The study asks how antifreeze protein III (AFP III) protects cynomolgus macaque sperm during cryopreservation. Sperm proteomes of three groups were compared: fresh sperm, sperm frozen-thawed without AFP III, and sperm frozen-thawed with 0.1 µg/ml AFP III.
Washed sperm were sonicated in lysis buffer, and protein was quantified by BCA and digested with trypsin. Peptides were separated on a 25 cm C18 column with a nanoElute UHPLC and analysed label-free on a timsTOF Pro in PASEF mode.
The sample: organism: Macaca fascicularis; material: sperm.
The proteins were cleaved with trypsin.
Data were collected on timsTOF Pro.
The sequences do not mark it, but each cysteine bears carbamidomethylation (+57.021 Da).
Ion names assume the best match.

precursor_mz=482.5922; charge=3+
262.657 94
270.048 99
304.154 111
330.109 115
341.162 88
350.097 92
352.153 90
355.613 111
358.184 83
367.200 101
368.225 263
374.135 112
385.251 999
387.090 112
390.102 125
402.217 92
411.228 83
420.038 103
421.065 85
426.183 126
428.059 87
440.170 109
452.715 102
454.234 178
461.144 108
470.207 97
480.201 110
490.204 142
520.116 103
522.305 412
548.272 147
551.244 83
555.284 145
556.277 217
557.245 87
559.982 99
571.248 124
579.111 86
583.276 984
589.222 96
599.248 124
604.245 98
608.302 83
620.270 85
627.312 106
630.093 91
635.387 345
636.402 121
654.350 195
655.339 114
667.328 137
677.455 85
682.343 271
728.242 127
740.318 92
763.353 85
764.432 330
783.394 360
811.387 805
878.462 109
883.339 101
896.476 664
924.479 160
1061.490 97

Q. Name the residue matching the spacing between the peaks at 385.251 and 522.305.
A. Gap: 137.054 | Match: histidine (H) | Residue mass: 137.059

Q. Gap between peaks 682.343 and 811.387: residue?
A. Measured gap 129.044 versus residue mass 129.043: a match to glutamate (E).

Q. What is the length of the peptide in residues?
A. Number of residues: 12.

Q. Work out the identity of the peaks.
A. 368.225 is y_3-NH3, 385.251 is y_3, 454.234 is b_4, 522.305 is y_4, 555.284 is a_5, 583.276 is b_5, 635.387 is y_5, 654.350 is a_6, 682.343 is b_6, 764.432 is y_6, 783.394 is a_7, 811.387 is b_7

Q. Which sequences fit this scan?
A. AREPEVELHPLR, 0.99

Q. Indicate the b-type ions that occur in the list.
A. b4, b5, b6 and b7.

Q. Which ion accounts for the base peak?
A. The ion y_3 gives the peak at m/z 385.251; it corresponds to the last 3 residues (PLR), charge 1+.